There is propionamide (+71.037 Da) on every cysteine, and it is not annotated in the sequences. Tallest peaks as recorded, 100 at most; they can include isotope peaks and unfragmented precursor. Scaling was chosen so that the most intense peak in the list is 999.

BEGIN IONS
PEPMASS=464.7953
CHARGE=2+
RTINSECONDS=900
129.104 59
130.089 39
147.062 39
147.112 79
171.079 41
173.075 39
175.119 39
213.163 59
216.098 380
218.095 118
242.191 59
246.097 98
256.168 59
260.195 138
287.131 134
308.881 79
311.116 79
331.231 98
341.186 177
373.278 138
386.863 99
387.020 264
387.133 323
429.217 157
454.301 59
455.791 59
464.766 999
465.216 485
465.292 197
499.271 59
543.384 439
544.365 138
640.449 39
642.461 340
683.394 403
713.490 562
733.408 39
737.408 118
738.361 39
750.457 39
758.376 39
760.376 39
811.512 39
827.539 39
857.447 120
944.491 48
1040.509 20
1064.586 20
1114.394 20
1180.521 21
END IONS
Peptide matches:
1. TNAVLVALK, 99%
Chemical formula: C42H77N11O12; Calculated monoisotopic mass: 927.5753 Da; Matched intensity: 31%; Bonds covered: 7 of 8; Order not shown by the fragments: L5-V6
Marked peaks: y1 147.112, y2 260.195, y3 331.231, y5 543.384, y6 642.461, y7 713.490, y8 827.539, b2 216.098, b3 287.131, p-H2O^2 455.791

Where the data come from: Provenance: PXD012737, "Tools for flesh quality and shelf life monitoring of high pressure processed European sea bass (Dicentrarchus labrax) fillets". Sample species: Dicentrarchus labrax. Conditions of this sample: run type: pooled QC. Cleaved with trypsin. The data come from TripleTOF 5600.